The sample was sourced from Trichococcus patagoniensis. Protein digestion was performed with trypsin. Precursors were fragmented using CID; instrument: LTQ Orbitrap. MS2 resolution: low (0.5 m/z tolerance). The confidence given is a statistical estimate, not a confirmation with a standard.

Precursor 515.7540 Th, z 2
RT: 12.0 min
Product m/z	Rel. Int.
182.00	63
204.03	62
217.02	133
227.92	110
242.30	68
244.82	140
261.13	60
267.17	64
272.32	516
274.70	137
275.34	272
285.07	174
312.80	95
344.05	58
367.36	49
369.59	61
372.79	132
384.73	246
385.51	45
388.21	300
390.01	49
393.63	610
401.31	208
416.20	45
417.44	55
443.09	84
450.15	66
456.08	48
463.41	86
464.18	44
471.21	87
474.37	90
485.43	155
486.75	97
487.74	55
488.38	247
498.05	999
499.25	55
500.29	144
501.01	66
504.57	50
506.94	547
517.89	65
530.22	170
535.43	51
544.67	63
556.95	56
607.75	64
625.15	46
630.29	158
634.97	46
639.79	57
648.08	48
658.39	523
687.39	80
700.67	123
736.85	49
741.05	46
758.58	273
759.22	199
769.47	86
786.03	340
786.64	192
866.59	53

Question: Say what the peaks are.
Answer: 272.32 [y2], 401.31 [y3], 530.22 [y4], 658.39 [y5], 786.03 [y6], 393.63 [y6++], 630.29 [b5], 759.22 [b6], 217.02 [a2], 506.94 [parent-H2O++]

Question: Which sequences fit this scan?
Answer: MLQQEEPR
Certainty: 99%

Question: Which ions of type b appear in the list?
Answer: b5 and b6.

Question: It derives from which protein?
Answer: GDP-mannose 4,6-dehydratase (gmd, A0A2T5IQ36), residues 238 to 245.

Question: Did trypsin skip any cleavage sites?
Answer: No missed sites.